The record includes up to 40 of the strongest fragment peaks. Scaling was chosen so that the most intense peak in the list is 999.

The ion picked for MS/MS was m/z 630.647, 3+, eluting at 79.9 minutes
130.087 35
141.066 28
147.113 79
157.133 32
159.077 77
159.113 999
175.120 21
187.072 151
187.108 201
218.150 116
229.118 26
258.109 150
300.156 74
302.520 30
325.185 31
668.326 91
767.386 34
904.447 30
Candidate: SVADALDAAATHVSFTDAK (good)
PTMs: none
Formula: C81H128N22O30
Calculated mass: 1888.9167 Da
Share of listed intensity explained: 94%
Observed mass: 1888.919 Da
Peak identities: y1 +K (147.113), y2 +A (218.150), y6 (668.326), y7 +V (767.386), y8 +H (904.447), b2 +SV (187.108), y1-NH3 (130.087), a2 (159.113), internal AD-CO (159.077), internal AD (187.072), internal LD (229.118), internal ADA (258.109), internal DAL (300.156)

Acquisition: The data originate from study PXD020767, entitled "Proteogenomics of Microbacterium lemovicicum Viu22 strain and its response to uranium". The sample under study is from Microbacterium sp. LEw-1055. Sample conditions: strain: Viu22. The proteins were cleaved with trypsin. Acquisition instrument: Q Exactive HF.